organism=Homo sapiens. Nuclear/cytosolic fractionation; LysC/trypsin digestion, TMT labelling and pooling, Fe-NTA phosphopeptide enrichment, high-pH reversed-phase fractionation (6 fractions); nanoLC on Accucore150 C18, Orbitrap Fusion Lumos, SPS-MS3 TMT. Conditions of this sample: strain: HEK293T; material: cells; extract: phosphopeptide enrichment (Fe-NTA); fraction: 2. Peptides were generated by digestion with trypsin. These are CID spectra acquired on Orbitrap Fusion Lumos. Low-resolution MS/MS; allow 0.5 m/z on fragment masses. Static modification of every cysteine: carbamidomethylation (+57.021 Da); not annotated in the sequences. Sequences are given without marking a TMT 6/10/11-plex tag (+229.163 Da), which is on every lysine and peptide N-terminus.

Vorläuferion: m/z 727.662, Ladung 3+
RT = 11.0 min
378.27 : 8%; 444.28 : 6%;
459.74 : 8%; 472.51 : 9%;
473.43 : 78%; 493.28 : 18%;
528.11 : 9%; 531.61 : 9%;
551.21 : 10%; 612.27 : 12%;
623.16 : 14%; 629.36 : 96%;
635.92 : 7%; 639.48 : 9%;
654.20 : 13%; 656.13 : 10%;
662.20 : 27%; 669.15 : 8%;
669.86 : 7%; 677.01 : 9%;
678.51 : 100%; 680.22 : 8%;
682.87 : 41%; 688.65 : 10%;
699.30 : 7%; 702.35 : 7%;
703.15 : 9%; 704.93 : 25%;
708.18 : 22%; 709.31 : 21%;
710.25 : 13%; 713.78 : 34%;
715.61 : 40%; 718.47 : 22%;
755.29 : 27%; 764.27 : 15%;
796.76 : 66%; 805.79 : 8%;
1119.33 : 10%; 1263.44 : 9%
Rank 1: GADNDGSGSESGYTT(ph)PK
Match confidence: 90%
Other contenders: none close
Chemical formula: C81[13C]8H140N21[15N]2O38P; Theoretical neutral mass: 2179.9676 Da; Cleavages seen: 6 of 16; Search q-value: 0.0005; Source protein: FMR1-interacting protein NUFIP2 (NUFIP2, Q7Z417); Species: Homo sapiens; Neutral mass: 2179.964 Da; Residues the ladder does not order: G1-D5, G6-E10, S11-G12, P16-K17
Labelled peaks:
| m/z | ion |
|---|---|
| 378.27 | y(4) 2+ |
| 459.74 | y(5) 2+ |
| 473.43 | y(2) |
| 531.61 | y(7) 2+ |
| 551.21 | b(10)-H2O 2+ |
| 623.16 | b(12)-H2O 2+ |
| 654.20 | y(3) |
| 702.35 | b(5) |
| 704.93 | b(13)-H2O 2+ |
| 713.78 | b(13) 2+ |
| 755.29 | y(4) |
| 764.27 | b(14) 2+ |
| 805.79 | b(15)-H3PO4 2+ or y(14)-H3PO4 2+ |
| 1119.33 | b(10) |
| 1263.44 | b(12) |